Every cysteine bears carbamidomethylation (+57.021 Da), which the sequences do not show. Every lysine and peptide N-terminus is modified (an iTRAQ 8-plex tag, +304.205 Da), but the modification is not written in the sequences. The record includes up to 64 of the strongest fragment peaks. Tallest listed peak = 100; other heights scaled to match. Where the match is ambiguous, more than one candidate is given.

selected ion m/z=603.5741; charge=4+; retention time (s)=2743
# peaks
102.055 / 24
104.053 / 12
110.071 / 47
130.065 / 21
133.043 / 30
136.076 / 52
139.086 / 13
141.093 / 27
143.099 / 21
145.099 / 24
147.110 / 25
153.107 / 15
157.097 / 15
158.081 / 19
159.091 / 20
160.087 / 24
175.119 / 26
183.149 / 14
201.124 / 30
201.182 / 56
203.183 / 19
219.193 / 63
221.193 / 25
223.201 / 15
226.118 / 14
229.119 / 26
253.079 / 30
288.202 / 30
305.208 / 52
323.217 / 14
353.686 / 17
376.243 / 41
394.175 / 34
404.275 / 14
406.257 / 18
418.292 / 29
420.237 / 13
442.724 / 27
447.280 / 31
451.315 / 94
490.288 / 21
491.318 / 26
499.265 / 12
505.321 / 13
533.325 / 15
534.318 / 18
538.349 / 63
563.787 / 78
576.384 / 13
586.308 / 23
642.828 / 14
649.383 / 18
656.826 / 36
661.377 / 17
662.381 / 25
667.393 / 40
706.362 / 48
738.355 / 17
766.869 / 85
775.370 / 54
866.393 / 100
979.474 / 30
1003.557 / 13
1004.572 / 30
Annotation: y1 = 451.315, y2 = 538.349, y3 = 667.393, b1 = 406.257, b5(2+) = 442.724, b6(2+) = 499.265, b7(2+) = 563.787, b8(2+) = 656.826, b9(2+) = 738.355, b10(2+) = 766.869, y3-H2O = 649.383, imm(E) = 102.055, imm(H) = 110.071, imm(Y) = 136.076, imm(W) = 159.091
Putative peptide: TPEDHLEWYGLVESK (almost certain, 99%)
Modified residues: only the fixed ones | Chemical formula: C96[13C]14H167N25[15N]2O33 | Theoretical neutral mass: 2410.2630 Da | Mass error: +1.8 ppm | Intensity explained: 33% | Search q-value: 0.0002 | Protein match: Poly(A) polymerase (C7M84_019266, A0A423SF98) | Precursor neutral mass: 2410.267 Da | Order not fixed by the main ion series: P2-H5, L11-V12

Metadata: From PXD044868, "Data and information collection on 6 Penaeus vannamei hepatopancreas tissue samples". The biological material was derived from Penaeus vannamei. Conditions of this sample: material: hepatopancreas; treatment: white spot syndrome virus infection; time: 12 h post infection. Proteins were cut into peptides with trypsin. The instrument was Q Exactive HF.